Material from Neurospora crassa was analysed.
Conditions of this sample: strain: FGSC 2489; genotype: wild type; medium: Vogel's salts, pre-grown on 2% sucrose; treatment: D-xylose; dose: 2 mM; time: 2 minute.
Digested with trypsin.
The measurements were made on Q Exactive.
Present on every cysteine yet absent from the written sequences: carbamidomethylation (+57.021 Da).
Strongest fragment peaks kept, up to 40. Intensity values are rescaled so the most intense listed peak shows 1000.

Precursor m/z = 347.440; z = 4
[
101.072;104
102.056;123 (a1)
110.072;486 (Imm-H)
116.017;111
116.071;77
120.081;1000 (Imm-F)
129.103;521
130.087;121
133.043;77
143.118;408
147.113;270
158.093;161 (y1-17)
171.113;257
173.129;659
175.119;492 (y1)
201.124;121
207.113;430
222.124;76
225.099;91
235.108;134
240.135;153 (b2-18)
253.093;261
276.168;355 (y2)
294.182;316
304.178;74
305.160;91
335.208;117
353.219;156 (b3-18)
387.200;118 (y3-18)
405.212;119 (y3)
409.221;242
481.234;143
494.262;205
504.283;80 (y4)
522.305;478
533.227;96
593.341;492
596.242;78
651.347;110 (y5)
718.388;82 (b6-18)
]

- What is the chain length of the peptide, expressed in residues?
  Number of residues: 11.

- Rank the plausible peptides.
  EKLIDHFVETR 99%

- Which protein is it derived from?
  Small ribosomal subunit protein mS47 (ehd3, Q1K7A4), residues 466 to 476.

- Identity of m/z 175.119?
  m/z 175.119 is due to y1, that is, the last residue (R), charge 1+.